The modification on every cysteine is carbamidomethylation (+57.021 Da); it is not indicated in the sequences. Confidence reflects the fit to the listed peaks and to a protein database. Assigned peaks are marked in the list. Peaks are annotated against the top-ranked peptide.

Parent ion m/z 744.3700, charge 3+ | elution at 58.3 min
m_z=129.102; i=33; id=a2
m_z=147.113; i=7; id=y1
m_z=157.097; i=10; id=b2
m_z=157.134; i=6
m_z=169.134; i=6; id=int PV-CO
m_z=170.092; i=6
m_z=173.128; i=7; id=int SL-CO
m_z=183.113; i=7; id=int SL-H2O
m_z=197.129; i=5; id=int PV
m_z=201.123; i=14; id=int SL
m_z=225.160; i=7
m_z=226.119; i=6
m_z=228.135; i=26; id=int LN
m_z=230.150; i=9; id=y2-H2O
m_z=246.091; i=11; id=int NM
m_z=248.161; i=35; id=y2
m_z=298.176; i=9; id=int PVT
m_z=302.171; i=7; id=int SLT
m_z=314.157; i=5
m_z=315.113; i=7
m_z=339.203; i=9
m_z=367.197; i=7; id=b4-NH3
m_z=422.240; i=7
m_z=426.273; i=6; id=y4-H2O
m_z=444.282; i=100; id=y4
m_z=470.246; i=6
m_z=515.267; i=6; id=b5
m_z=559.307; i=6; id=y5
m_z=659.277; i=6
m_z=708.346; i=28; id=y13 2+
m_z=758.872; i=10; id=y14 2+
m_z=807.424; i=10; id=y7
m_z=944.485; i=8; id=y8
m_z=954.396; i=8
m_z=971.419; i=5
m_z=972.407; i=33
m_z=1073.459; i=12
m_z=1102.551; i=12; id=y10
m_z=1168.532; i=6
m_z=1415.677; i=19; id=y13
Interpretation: GVLNMSLTPSQ[+0.9840]GTHTFDPVTK [99%]
Chemical formula: C97H155N25O33S
Monoisotopic mass: 2230.0940 Da
Mass error: -2.6 ppm
Share of listed intensity explained: 75%
Backbone bonds with an ion: 11 of 20
Protein's organism: Homo sapiens
Observed mass: 2230.088 Da
Residues whose order the peaks leave open: G1-V2, L3-M5, S6-L7, P9-Q11, G12-T13, T15-F16, P18-V19

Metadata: Organism: Homo sapiens. Cleavage enzyme: trypsin. How were the ions fragmented? By HCD.